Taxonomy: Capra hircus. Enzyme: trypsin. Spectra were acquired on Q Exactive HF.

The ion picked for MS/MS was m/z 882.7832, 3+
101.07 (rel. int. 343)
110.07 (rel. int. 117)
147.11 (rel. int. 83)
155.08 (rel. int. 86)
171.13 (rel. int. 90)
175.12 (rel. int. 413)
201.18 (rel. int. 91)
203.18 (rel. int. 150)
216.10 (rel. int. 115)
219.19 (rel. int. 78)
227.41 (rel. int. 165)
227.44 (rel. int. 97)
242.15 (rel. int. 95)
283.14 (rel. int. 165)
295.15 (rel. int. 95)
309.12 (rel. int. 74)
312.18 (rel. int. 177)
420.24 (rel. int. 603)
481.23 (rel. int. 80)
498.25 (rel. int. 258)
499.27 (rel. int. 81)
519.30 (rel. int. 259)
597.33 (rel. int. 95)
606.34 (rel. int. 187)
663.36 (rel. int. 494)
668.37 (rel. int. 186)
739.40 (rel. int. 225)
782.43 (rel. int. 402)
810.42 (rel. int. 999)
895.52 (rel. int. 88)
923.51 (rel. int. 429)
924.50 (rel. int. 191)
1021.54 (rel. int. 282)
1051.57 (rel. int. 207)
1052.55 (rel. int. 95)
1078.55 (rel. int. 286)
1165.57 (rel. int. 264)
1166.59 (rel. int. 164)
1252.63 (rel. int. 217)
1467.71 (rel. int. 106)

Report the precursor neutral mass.
2645.328 Da, where the mass equals 3 times (m/z − 1.00728).

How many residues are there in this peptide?
Its length is 22 residues.

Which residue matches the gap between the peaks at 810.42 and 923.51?
Difference 113.09, in line with leucine or isoleucine (L/I) (residue mass 113.08).

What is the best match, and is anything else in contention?
(itraq8)-DVSGFLQQSQSSGPGQAAVWHR
Estimated probability: 99%

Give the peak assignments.
101.07 (imm. Q); 110.07 (imm. H); 155.08 (internal-GP); 175.12 (y1); 216.10 (internal-QS); 242.15 (internal-LQ); 283.14 (internal-PGQ); 295.15 (y2-NH3); 312.18 (y2); 420.24 (b1); 481.23 (y3-NH3); 498.25 (y3); 519.30 (b2); 597.33 (y4); 606.34 (b3); 663.36 (b4); 668.37 (y5); 739.40 (y6); 782.43 (a5); 810.42 (b5); 895.52 (a6); 923.51 (b6); 924.50 (y8); 1021.54 (y9); 1051.57 (b7); 1078.55 (y10); 1165.57 (y11); 1252.63 (y12); 1467.71 (y14)